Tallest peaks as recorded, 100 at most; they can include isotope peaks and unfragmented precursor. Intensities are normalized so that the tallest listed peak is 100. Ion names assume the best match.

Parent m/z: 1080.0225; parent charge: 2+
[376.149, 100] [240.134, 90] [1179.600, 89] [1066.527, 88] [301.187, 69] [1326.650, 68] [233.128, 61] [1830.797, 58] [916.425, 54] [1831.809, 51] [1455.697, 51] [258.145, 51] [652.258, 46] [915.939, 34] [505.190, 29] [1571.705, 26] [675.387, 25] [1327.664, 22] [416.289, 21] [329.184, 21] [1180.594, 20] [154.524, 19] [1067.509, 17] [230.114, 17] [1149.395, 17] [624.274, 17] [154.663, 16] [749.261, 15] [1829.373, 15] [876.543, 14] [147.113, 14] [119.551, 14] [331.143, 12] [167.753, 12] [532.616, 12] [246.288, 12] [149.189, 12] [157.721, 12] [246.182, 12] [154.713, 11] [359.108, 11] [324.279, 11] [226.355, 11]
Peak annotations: {"147.113": "y1", "230.114": "int. TGA", "240.134": "b3-H2O", "246.182": "y2", "258.145": "b3", "301.187": "a4", "329.184": "b4", "331.143": "int. MQA", "376.149": "int. PYD", "416.289": "y4", "505.190": "int. PYDE", "675.387": "y6", "915.939": "y15++", "1066.527": "y9", "1179.600": "y10", "1180.594": "y10 isotope"}
Interpretation: VTGAPYDEFIDEFMQAVVK
Confidence: high, 99%
Other contenders: none close
PTMs: none
Formula: C99H147N21O31S
Theoretical neutral mass: 2158.0293 Da
Bond coverage: 8 of 18
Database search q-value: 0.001
Protein's organism: Periplaneta americana
Order not fixed by the main ion series: V1-G3, P5-F9, D11-F13, M14-Q15, A16-V17

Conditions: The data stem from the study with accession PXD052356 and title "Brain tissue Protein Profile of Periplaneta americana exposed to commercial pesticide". The sample material stems from Periplaneta americana. Proteome of brain tissue from American cockroaches killed by exposure to a commercial pesticide (Laxman Rekha) was profiled to identify proteins expressed under pesticide stress. A single pooled brain lysate from treated insects was analysed. The peptides come from proteins digested with trypsin. The mass spectrometer used was Q Exactive, with HCD as the fragmentation method.